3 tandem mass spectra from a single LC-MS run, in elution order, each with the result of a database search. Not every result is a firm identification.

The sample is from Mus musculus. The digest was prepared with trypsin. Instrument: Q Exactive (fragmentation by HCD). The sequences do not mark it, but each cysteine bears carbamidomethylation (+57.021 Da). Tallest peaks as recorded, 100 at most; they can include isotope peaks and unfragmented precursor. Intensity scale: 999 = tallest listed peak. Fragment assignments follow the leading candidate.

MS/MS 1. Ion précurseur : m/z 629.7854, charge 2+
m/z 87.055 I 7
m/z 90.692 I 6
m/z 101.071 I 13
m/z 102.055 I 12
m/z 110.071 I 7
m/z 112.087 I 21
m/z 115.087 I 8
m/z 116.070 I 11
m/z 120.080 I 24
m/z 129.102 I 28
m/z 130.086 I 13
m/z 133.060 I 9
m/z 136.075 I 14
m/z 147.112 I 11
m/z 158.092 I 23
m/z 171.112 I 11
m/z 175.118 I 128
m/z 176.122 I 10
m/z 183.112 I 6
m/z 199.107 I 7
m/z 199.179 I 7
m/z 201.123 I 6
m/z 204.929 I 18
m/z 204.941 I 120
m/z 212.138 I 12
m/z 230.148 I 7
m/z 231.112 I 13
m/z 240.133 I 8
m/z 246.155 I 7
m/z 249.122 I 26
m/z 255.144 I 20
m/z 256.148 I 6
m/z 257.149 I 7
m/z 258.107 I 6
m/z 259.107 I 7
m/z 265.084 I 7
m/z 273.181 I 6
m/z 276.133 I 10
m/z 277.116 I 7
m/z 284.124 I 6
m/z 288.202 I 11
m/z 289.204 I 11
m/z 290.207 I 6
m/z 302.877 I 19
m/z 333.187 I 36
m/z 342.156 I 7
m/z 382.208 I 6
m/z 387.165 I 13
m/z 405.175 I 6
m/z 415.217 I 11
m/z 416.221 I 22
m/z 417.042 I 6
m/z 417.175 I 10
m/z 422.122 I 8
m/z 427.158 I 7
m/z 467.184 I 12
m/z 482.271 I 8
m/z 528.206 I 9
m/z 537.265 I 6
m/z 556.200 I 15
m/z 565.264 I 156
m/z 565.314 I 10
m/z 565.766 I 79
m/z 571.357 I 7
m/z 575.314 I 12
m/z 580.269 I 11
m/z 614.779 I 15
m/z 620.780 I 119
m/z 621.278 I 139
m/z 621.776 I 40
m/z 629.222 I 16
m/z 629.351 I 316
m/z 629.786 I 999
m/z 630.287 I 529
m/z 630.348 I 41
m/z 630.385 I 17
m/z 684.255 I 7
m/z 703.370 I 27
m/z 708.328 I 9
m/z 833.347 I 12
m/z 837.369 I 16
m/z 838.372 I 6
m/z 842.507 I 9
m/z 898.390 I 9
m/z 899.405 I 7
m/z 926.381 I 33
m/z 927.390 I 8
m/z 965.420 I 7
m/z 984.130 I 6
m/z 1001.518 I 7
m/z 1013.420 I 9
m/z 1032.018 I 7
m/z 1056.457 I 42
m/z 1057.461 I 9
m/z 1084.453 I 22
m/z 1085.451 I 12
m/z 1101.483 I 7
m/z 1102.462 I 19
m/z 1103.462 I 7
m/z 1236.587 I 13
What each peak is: 175.118 y1, 246.155 y2, 333.187 y3, 575.314 y5, 703.370 y6, 565.264 y9++, 277.116 b2, 405.175 b3, 556.200 b4, 684.255 b5, 926.381 b7, 1013.420 b8, 1084.453 b9, 158.092 y1-NH3, 837.369 y7-NH3, 965.420 y8-NH3, 259.107 b2-H2O, 387.165 b3-H2O, 102.055 a1, 249.122 a2, 528.206 a4, 898.390 a7, 1056.457 a9, 620.780 precursor-H2O++, 621.278 precursor-NH3++, 629.786 precursor++, 276.133 int. FQ, 427.158 int. FQE[Cation:Na], 101.071 imm(Q), 112.087 imm(R-NH3), 120.080 imm(F), 176.122 y1 isotope, 565.766 y9++ isotope, 621.776 precursor-NH3++ isotope, 630.287 precursor++ isotope, 838.372 y7-NH3 isotope, 927.390 b7 isotope, 1057.461 a9 isotope, 1085.451 b9 isotope
Leading candidate: EFQEQLESAR with a sodium ion in place of a proton (+21.982 Da) (unlocalised)
Confidence in the match: 0.90

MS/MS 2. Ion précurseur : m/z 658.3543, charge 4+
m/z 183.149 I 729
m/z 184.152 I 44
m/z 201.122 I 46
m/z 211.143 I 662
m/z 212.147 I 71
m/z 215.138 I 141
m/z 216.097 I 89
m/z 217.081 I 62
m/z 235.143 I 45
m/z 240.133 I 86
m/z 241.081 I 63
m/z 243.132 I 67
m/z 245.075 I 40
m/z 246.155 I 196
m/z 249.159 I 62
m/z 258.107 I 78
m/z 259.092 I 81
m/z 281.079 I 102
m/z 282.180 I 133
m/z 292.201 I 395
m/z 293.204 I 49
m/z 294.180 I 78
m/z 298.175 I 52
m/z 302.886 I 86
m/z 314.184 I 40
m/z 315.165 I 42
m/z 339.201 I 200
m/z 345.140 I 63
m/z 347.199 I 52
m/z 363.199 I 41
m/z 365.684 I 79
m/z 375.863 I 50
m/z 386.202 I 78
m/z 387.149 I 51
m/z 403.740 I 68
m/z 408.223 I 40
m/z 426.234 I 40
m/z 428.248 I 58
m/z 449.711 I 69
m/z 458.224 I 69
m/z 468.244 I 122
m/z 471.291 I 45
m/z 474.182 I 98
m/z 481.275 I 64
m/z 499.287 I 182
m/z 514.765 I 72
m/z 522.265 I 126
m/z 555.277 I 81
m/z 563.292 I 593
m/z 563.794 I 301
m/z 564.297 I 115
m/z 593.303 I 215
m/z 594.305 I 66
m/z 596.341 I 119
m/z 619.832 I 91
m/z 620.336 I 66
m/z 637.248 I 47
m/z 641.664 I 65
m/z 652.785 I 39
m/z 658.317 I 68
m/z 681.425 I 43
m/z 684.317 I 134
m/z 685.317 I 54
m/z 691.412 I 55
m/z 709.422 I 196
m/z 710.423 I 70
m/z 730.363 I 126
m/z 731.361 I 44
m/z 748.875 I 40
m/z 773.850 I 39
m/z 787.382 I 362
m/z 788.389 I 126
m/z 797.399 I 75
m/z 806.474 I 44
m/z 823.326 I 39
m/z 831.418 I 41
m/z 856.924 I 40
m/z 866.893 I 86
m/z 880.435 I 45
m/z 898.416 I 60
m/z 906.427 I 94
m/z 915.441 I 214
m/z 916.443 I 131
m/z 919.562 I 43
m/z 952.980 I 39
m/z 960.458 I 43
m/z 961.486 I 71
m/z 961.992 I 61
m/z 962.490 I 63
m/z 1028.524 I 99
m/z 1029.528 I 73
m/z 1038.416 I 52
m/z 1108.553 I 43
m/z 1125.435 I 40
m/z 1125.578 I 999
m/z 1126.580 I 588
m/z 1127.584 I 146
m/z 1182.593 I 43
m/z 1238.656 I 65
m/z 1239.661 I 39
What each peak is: 246.155 y2, 522.265 y4, 593.303 y5, 730.363 y6, 365.684 y6++, 787.382 y7, 915.441 y8, 458.224 y8++, 1028.524 y9, 514.765 y9++, 1125.578 y10, 563.292 y10++, 375.863 y10+++, 1238.656 y11, 619.832 y11++, 748.875 y13++, 961.486 y17++, 211.143 b2, 282.180 b3, 339.201 b4, 468.244 b5, 596.341 b6, 709.422 b7, 806.474 b8, 403.740 b8++, 919.562 b9, 898.416 y8-NH3, 449.711 y8-NH3++, 1108.553 y10-NH3, 952.980 y17-NH3++, 691.412 b7-H2O, 183.149 a2, 681.425 a7, 201.122 int. LS, 215.138 int. EI-CO, 216.097 int. SQ, 241.081 int. EE-H2O, 243.132 int. EI, 258.107 int. QE, 259.092 int. EE, 298.175 int. PLS, 315.165 int. GEK, 345.140 int. SQE, 386.202 int. AGEK, 387.149 int. QEE, 426.234 int. PLSQ, 428.248 int. GEKI, 474.182 int. SQEE, 555.277 int. PLSQE, 684.317 int. PLSQEE, 184.152 a2 isotope, 212.147 b2 isotope, 563.794 y10++ isotope, 564.297 y10++ 2nd isotope, 594.305 y5 isotope, 620.336 y11++ isotope, 685.317 int. PLSQEE isotope, 710.423 b7 isotope, 731.361 y6 isotope, 788.389 y7 isotope, 916.443 y8 isotope, 961.992 y17++ isotope, 962.490 y17++ 2nd isotope, 1029.528 y9 isotope, 1126.580 y10 isotope, 1127.584 y10 2nd isotope, 1239.661 y11 isotope
Leading candidate: [Delta:H(2)C(2)]-IAAGEKIPLSQEEIPLQGHAFEAR
Confidence in the match: 0.90

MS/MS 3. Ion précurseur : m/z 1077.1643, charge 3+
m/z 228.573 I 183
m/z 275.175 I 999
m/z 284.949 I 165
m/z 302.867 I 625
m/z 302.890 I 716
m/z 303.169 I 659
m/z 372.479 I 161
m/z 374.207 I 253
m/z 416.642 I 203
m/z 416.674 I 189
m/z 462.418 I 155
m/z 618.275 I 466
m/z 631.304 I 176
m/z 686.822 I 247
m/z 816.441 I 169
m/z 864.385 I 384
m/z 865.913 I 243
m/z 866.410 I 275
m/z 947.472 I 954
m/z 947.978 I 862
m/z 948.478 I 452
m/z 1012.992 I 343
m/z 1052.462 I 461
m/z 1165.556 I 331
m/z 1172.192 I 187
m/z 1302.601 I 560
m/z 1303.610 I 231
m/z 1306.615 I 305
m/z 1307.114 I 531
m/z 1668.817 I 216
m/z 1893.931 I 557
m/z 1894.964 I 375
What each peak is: 864.385 y8, 1052.462 y10, 1165.556 y11, 1302.601 y12, 1668.817 y16, 1893.931 y19, 947.472 y19++, 1012.992 y20++, 1306.615 y25++, 303.169 b2, 374.207 b3, 618.275 b5, 275.175 a2, 947.978 y19++ isotope, 948.478 y19++ 2nd isotope, 1303.610 y12 isotope, 1307.114 y25++ isotope
Leading candidate: [Delta:H(2)C(2)]-IYAEDPDNNFMPGAGPLVHLSTPSADMSTR
Confidence in the match: 0.40
Also possible: something unlisted (0.60)